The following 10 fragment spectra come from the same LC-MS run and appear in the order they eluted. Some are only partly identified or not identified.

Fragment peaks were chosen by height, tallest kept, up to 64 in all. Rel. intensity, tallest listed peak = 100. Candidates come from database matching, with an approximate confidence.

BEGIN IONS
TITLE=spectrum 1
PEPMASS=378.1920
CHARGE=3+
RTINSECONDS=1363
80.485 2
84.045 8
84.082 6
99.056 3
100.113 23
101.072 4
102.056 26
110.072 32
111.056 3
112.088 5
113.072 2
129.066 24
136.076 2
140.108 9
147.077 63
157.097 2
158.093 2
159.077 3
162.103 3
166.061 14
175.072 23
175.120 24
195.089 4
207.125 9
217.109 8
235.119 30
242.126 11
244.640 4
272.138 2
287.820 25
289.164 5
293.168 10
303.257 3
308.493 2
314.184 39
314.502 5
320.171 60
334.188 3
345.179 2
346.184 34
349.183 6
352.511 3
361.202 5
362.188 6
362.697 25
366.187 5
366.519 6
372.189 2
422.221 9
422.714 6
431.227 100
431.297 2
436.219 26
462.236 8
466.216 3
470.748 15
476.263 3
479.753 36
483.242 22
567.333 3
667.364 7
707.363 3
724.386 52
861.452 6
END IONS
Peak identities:
431.23 y7²⁺
147.08 a2
320.17 y8³⁺
724.39 y6
479.75 y8²⁺
346.18 y3
110.07 imm. H
235.12 PH internal
287.82 y7³⁺
362.70 y6²⁺
175.12 y1
175.07 b2
483.24 y4
242.13 y4²⁺
207.13 PH-CO internal
667.36 y5
861.45 y7
349.18 y9³⁺
112.09 imm. R-NH3
289.16 y2
195.09 HG internal
334.19 y5²⁺
466.22 y4-NH3
707.36 y6-NH3
476.26 PHGK[Propionyl] internal
158.09 y1-NH3
372.19 p-H2O³⁺
272.14 y2-NH3
Sequence: SSPHGK[Propionyl]HGNR, 90%
Mass error: +0.7 ppm
Explained intensity: 67%
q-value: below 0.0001
Observed mass: 1131.554 Da

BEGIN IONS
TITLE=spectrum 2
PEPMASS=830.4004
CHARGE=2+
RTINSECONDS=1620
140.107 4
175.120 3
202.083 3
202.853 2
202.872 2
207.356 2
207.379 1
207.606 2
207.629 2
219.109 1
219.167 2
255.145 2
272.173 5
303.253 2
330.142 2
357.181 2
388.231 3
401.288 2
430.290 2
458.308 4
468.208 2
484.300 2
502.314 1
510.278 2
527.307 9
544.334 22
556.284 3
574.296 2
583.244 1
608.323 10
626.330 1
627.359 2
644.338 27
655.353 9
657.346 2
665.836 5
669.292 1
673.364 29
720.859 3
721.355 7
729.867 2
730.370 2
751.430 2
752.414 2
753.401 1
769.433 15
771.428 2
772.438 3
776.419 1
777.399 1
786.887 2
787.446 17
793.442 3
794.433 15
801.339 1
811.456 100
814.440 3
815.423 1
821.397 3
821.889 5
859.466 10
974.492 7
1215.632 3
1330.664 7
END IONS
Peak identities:
644.34 y6
859.47 y8
1330.66 y12
721.36 y13-NH3²⁺
974.49 y9
821.89 p-NH3²⁺
665.84 y12²⁺
272.17 y2
772.44 y7
202.08 b2
720.86 y13-H2O²⁺
821.40 p-H2O²⁺
175.12 y1
730.37 y13²⁺ isotope
729.87 y13²⁺
330.14 b3
786.89 y14²⁺
255.15 y2-NH3
669.29 b6-NH3
801.34 b7
626.33 y6-H2O
Sequence: SNQNGK[Carbamidomethyl]DSKPSSTPR, 40%
Observed mass: 1658.786 Da

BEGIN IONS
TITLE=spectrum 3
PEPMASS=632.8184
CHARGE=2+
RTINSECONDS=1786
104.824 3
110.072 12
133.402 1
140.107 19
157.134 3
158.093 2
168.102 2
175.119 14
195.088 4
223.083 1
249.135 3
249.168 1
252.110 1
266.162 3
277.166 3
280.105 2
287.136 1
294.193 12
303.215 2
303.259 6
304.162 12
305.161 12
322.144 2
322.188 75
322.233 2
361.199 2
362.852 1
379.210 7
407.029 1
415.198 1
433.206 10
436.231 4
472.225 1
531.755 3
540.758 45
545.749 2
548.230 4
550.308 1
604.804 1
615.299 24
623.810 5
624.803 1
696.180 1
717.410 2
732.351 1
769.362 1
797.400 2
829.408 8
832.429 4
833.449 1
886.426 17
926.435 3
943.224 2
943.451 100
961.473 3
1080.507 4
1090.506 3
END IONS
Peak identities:
943.45 y8
322.19 b2
540.76 y9²⁺
886.43 y7
175.12 y1
294.19 a2
305.16 b2-NH3
304.16 y2
110.07 imm. H
433.21 y3
829.41 y6
379.21 b3
623.81 p-H2O²⁺
548.23 y4
1080.51 y9
195.09 HG internal
436.23 b4
832.43 b7
157.13 a1
926.44 y8-NH3
961.47 b8
1090.51 b9
531.76 y9-H2O²⁺
717.41 b6
361.20 b3-H2O
158.09 y1-NH3
472.23 y8²⁺
287.14 y2-NH3
252.11 HGG internal
732.35 y5
415.20 y3-H2O
Sequence: K[Propionyl]HGGPK[Propionyl]DEER, 70%; or [Propionyl]-KHGGPK[Propionyl]DEER, 15%
Observed mass: 1263.622 Da

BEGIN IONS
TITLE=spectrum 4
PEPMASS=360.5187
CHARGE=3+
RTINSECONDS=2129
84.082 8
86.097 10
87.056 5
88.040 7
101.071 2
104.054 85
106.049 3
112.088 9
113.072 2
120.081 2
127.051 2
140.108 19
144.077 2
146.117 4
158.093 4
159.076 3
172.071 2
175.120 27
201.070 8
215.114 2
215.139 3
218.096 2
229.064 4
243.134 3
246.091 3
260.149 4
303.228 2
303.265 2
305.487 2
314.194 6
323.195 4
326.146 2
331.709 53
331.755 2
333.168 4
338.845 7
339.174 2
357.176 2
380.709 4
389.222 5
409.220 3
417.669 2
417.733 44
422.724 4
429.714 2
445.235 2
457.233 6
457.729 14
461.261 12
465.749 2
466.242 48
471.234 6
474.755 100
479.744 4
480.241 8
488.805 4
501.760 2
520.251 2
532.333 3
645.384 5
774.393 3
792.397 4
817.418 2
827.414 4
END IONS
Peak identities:
474.76 y7²⁺
104.05 imm. M
331.71 y4²⁺
466.24 y7-NH3²⁺
417.73 y6²⁺
175.12 y1
461.26 y3-NH3
112.09 imm. R-NH3
88.04 imm. D
314.19 y2-NH3
389.22 y5²⁺
645.38 y4-NH3
87.06 imm. N
380.71 y5-NH3²⁺
323.20 y4-NH3²⁺
229.06 b2-NH3
158.09 y1-NH3
409.22 y6-NH3²⁺
246.09 b2
357.18 GDK[Propionyl] internal
465.75 y7-H2O²⁺
120.08 imm. F
144.08 NG-CO internal
172.07 NG internal
218.10 a2
Sequence: MNGDK[Propionyl]FRR, 90%
Mass error: +0.1 ppm
Explained intensity: 72%
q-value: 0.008
Observed mass: 1078.534 Da

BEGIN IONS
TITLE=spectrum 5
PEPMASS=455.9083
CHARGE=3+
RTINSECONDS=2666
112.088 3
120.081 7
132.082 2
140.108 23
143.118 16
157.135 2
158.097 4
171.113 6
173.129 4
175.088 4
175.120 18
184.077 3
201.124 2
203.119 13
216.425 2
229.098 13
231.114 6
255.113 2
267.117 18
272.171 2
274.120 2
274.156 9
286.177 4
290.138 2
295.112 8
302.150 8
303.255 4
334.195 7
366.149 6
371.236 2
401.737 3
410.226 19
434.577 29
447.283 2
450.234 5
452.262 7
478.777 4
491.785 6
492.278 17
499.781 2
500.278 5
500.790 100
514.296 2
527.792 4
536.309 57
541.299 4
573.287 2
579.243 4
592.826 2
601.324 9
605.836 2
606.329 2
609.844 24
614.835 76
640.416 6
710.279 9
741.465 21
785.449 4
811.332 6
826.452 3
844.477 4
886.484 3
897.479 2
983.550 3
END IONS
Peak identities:
500.79 y7²⁺
536.31 y8²⁺
434.58 p-CH4SO³⁺
609.84 y9²⁺
175.12 y1
267.12 a2
492.28 y7-NH3²⁺
601.32 y4-NH3
295.11 b2
302.15 b3-CH4SO
334.20 y7³⁺
120.08 imm. F
452.26 y6²⁺
491.79 y7-H2O²⁺
366.15 b3
231.11 b2-CH4SO
500.28 y3-NH3
450.23 p-NH3³⁺
286.18 TK[Propionyl] internal
527.79 y8-NH3²⁺
785.45 y5-NH3
983.55 y7-NH3
886.48 y6-NH3
401.74 y5²⁺
112.09 imm. R-NH3
Sequence: M[Oxidation]FAPTK[Propionyl]TWRR, 90%
Mass error: +0.5 ppm
Explained intensity: 55%
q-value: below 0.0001
Observed mass: 1364.703 Da

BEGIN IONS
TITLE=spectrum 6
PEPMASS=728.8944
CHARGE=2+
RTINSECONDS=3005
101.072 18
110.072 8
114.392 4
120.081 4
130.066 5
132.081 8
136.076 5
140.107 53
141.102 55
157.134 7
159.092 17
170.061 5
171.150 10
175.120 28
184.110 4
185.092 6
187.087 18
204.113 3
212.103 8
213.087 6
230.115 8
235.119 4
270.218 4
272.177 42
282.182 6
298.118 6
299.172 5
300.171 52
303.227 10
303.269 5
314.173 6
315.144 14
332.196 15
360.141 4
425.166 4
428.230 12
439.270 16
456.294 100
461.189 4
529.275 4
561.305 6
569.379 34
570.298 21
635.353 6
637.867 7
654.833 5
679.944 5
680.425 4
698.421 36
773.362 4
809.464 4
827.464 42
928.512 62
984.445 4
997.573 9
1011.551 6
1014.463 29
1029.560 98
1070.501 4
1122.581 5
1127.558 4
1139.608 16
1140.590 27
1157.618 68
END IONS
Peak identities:
456.29 y3
1029.56 y8
1157.62 y9
928.51 y7
300.17 b2
827.46 y6
272.18 a2
698.42 y5
569.38 y4
175.12 y1
1140.59 y9-NH3
101.07 imm. Q
159.09 imm. W
1139.61 y9-H2O
439.27 y3-NH3
315.14 WQ internal
428.23 b3
230.12 QT internal
212.10 QT-H2O internal
1011.55 y8-H2O
282.18 PK[Propionyl] internal
461.19 TTEE internal
360.14 TEE internal
529.28 b4
Sequence: LWQTTEEIPK[Propionyl]R, 90%
Mass error: +1.4 ppm
Explained intensity: 66%
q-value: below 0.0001
Observed mass: 1455.774 Da

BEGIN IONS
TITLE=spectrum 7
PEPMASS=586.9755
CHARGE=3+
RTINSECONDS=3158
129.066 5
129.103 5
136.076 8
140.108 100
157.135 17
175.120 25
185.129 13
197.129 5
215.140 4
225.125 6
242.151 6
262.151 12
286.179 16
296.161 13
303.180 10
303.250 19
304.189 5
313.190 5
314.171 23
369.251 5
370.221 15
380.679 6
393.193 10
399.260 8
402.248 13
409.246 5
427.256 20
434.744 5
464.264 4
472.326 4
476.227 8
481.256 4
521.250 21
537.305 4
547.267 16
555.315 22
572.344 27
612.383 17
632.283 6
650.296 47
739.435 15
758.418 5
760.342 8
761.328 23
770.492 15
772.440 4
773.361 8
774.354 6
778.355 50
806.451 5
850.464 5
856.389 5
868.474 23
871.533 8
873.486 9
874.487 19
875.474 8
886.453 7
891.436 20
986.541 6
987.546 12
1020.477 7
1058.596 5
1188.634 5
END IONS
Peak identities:
778.36 y6
650.30 y5
175.12 y1
314.17 b2
868.47 b6
761.33 y6-NH3
555.32 b4
521.25 y4
891.44 y7
427.26 b3
157.14 a1
286.18 a2
739.44 b5
370.22 b5²⁺
296.16 b2-H2O
185.13 b1
262.15 y2
393.19 y3
399.26 a3
760.34 y6-H2O
1020.48 y8
632.28 y5-H2O
242.15 LQ internal
380.68 y6-H2O²⁺
409.25 b3-H2O
313.19 QK[Propionyl] internal
850.46 b6-H2O
434.74 b6²⁺
537.31 b4-H2O
Sequence: [Propionyl]-KELQK[Propionyl]ELQEQMSR, 85%
Mass error: +3.7 ppm
Explained intensity: 53%
Observed mass: 1757.905 Da

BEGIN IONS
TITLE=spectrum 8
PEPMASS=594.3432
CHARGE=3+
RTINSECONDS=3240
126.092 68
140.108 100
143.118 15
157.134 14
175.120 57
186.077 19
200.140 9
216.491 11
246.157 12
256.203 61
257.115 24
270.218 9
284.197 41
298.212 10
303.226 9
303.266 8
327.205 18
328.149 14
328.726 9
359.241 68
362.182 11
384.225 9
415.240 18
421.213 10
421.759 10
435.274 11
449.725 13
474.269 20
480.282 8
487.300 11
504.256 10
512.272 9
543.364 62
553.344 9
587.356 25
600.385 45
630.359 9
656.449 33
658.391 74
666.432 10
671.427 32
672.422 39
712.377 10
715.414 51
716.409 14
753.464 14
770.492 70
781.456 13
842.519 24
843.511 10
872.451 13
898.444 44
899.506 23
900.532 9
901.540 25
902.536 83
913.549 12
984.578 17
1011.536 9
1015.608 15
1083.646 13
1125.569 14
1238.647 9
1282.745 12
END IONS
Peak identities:
770.49 y6
359.24 y3
543.36 y4
175.12 y1
898.44 b7
656.45 y5
1125.57 b9
157.13 a1
753.46 y6-NH3
449.73 b7²⁺
246.16 y2
435.27 b3
712.38 b5
298.21 b2
421.21 b6²⁺
328.73 y5²⁺
270.22 a2
1238.65 b10
1011.54 b8
Sequence: K[Propionyl]LHYNEGLNIK[Propionyl]LAR, 85%
Mass error: +4.6 ppm
Explained intensity: 31%
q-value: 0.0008
Observed mass: 1780.008 Da

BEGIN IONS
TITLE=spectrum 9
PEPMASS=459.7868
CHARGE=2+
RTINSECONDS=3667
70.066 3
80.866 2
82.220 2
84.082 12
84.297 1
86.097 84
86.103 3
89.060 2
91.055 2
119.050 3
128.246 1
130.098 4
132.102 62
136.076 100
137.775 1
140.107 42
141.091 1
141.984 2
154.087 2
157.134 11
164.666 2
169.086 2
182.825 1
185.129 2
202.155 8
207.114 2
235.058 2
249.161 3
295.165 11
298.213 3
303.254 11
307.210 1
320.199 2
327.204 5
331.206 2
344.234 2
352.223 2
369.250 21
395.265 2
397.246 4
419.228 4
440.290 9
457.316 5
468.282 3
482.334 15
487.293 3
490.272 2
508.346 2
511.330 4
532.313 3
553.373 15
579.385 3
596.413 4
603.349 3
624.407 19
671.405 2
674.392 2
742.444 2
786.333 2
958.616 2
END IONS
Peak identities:
136.08 imm. Y
86.10 imm. L/I
132.10 y1
369.25 b2
624.41 b5
482.33 b3
553.37 b4
157.13 a1
295.17 y2
440.29 K[Propionyl]LAA internal
596.41 a5
419.23 y4-H2O
298.21 K[Propionyl]L internal
352.22 b2-NH3
185.13 LA internal
Sequence: K[Propionyl]K[Propionyl]LAAYI, 80%; or [Propionyl]-KK[Propionyl]LAAYI, 10%
Observed mass: 917.559 Da

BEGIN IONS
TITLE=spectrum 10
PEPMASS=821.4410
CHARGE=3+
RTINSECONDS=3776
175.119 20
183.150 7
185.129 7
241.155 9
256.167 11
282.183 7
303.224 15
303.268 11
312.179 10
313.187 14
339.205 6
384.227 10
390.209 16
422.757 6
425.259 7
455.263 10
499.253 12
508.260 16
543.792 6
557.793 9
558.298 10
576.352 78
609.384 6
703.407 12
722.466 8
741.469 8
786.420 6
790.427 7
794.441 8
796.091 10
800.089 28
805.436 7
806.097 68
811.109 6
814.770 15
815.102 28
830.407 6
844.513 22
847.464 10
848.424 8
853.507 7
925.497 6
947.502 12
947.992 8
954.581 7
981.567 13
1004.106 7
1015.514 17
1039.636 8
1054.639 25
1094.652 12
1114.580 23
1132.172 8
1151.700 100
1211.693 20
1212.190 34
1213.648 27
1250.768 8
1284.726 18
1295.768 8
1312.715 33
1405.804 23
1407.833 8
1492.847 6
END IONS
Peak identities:
815.10 p-H2O³⁺
1405.80 y11
175.12 y1
313.19 b3
981.57 y7
703.41 y11²⁺
947.50 y17²⁺
1094.65 y8
256.17 AAL internal
384.23 b4
455.26 b5
312.18 y2
847.46 y15²⁺
722.47 y5
853.51 y6
425.26 y3
185.13 b2
1492.85 y12
609.38 y4
Sequence: ALQAALAESGGSPDVLQMLK[Propionyl]IHR picked at isotope +1, 90%
Explained intensity: 23%
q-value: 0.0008
Observed mass: 2461.301 Da (M+1 peak)

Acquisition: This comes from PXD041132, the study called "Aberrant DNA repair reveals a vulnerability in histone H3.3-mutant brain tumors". This one is from Homo sapiens. Conditions of this sample: strain: U2OS; material: cells (histone gel bands from total extract). Peptides were produced with trypsin as the protease. Acquisition details: instrument Q Exactive HF, fragmentation HCD.